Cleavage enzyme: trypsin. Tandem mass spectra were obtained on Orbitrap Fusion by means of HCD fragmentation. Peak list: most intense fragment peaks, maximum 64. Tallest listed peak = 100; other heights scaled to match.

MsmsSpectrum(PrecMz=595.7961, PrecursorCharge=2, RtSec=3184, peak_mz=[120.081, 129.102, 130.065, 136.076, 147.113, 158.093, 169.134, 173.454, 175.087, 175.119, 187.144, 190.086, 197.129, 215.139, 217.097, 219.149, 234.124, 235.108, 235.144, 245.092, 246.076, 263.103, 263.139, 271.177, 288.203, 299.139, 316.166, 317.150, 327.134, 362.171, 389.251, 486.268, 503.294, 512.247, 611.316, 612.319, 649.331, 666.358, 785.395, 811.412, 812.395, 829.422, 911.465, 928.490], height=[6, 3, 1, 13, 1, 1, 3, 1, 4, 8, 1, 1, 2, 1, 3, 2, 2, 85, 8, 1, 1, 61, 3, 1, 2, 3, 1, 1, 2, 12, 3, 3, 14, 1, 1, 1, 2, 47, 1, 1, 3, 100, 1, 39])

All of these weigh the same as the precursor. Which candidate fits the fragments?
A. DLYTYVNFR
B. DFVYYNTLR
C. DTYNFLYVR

DFVYYNTLR, listed as B.

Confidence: firm
Interpreted peaks: y6 (829.42) | a2 (235.11) | b2 (263.10) | y5 (666.36) | y7 (928.49) | y4 (503.29) | immonium Y (136.08) | b3 (362.17) | int(VY-CO) (235.14) | y1 (175.12) | immonium F (120.08) | y6-NH3 (812.40) | int(VY) (263.14) | y3 (389.25) | int(YY-CO) (299.14) | y4-NH3 (486.27) | y5-NH3 (649.33) | y2 (288.20) | int(TL-H2O) (197.13) | int(YY) (327.13) | y6-H2O (811.41) | y2-NH3 (271.18) | b2-H2O (245.09) | y1-NH3 (158.09) | int(TL) (215.14) | int(TL-CO) (187.14) | y7-NH3 (911.47)